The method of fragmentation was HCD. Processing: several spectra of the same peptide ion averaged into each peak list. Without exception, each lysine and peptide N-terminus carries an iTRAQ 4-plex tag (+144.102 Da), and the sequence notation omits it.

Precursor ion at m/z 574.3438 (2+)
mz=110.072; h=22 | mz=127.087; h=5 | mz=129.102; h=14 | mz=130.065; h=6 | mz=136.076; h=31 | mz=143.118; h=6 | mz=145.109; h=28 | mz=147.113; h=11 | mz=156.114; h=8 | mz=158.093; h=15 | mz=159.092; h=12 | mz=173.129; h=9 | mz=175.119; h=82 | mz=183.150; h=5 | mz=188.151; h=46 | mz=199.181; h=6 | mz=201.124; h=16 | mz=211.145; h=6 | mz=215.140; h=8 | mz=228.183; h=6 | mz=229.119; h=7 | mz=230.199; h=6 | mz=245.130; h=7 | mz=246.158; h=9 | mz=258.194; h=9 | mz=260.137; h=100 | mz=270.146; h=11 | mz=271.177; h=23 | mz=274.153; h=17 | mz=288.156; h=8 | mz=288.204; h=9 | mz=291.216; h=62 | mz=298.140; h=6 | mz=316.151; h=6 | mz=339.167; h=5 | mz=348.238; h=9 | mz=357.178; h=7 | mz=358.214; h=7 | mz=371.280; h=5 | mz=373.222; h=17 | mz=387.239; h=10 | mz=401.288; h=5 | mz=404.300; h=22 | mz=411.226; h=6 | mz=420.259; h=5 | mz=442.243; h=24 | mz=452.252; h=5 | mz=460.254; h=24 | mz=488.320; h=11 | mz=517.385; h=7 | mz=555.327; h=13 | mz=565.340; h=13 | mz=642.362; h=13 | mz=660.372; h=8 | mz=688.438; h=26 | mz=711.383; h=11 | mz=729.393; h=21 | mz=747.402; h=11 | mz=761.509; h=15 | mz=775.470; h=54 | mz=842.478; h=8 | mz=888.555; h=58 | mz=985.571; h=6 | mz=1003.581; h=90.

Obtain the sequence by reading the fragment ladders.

With m/z 574.3438 and charge 2+, the precursor has a neutral mass of 1146.673 Da.

y series, C-terminal end first, starting from the mass of water plus a proton (19.018):
y1 175.119: +156.101 = R
y2 288.204: +113.085 = L/I
y3 401.288: +113.084 = L/I
y4 488.320: +87.032 = S
y6 688.438: +200.118 = a gap (could be L/I + S, or T + V, in either order)
y7 775.470: +87.032 = S
y8 888.555: +113.085 = L/I
Step from the final y ion to the whole peptide (MH+): 259.13 = D with the terminal +144.10

b series | from N-terminus | start H+ (1.007):
b1 260.137: +259.130 = D with the terminal +144.10
b2 373.222: +113.085 = L/I
b3 460.254: +87.032 = S
b5 660.372: +200.118 = a gap (could be L/I + S, or T + V, in either order)
b6 747.402: +87.030 = S
Step from the final b ion to the whole peptide (MH+ - H2O): 382.27 = a stretch of undetermined residues

Partial sequence: DLS<gap 200.118>SLLR. L stands for leucine or isoleucine, which have the same mass.

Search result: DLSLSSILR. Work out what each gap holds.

LS accounts for the 200.118 gap (calc. 200.116).
Its calculated mass is 1146.673 Da, and the precursor gives 1146.673.

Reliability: near certain
Identified fragments: 145.11 = tag ion; 158.09 = y(1)-17; 173.13 = int LS-28; 175.12 = y(1); 201.12 = int LS; 260.14 = b(1); 270.15 = int SLS-18; 271.18 = y(2)-17; 288.16 = int SLS; 288.20 = y(2); 373.22 = b(2); 401.29 = y(3); 442.24 = b(3)-18; 460.25 = b(3); 488.32 = y(4); 555.33 = b(4)-18; 565.34 = prec-18(2+); 642.36 = b(5)-18; 660.37 = b(5); 688.44 = y(6); 729.39 = b(6)-18; 747.40 = b(6); 775.47 = y(7); 842.48 = b(7)-18; 888.56 = y(8)